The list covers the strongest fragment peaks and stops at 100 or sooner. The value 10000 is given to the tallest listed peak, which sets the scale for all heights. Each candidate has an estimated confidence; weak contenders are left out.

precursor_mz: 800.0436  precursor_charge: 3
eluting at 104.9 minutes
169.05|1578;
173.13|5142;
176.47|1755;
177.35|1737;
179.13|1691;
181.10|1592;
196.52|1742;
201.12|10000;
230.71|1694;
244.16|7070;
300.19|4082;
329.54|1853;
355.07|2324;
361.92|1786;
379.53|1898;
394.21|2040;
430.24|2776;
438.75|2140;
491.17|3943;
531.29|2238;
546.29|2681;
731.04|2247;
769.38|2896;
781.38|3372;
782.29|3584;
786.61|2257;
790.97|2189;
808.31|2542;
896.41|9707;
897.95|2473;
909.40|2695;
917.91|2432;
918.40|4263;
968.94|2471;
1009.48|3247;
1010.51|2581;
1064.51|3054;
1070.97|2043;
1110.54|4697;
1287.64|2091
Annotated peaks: y2 +PK 244.16, y3 +W 430.24, y4 +T 531.29, y6 +SY 781.38, y7 +D 896.41, y9 +TL 1110.54, y15++ 917.91, b2 +SL 201.12, b3 +V 300.19, y15-NH3++ 909.40, b5-H2O 546.29, a2 173.13, internal-PDYD 491.17, y15++ iso1 918.40
Suggested sequence: SLVYTPDYDSFTLDSYTWPK (0.99)
Mods: none; Chemical formula: C113H156N22O36; Calculated monoisotopic mass: 2397.1053 Da; Error: +1.5 ppm; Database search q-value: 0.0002; Protein match: NADP-dependent malic enzyme, mitochondrial (ME3, Q16798); Measured neutral mass: 2397.109 Da; Residues the ladder does not order: S1-L2, Y4-T5, P6-F11, T12-L13, S15-Y16, P19-K20

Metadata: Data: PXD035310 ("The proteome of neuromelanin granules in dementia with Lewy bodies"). The sample was taken from Homo sapiens. Digestion: trypsin. The fragmentation method was HCD, and the measurements were made on Orbitrap Fusion Lumos.